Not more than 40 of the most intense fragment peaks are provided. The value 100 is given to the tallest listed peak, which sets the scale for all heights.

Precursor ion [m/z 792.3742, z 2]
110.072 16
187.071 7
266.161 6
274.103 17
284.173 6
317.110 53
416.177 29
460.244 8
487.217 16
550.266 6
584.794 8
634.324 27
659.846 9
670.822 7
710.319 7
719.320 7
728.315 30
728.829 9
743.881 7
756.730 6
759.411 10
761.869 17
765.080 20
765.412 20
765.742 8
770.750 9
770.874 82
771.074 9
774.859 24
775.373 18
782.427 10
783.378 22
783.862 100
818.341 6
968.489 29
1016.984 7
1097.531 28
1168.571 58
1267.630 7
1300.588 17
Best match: (carb)-SGEVAEGEARSPSHK [99%]
Modifications: carbamylation on the N-terminus
Elemental formula: C63H102N22O26
Protein: E3 SUMO-protein ligase CBX4 (CBX4, O00257)
Annotation:
783.86  parent-NH3++
1168.57  y11
317.11  b3
416.18  b4
968.49  y9
1097.53  y10
634.32  y12++
783.38  parent-H2O++
765.41  y7-NH3
1300.59  b13
110.07  imm H
487.22  b5
782.43  y7
584.79  y11++
710.32  b14-H2O++
719.32  b14++
1267.63  y12
187.07  int(GE)
284.17  y2
266.16  y2-H2O

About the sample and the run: Sample source (organism): Homo sapiens. The sample: strain: U2OS; treatment: hydroxyurea; time: 24 h; extract: His10-SUMO-2 conjugate purification (denaturing). enzyme=trypsin. The method of fragmentation was HCD.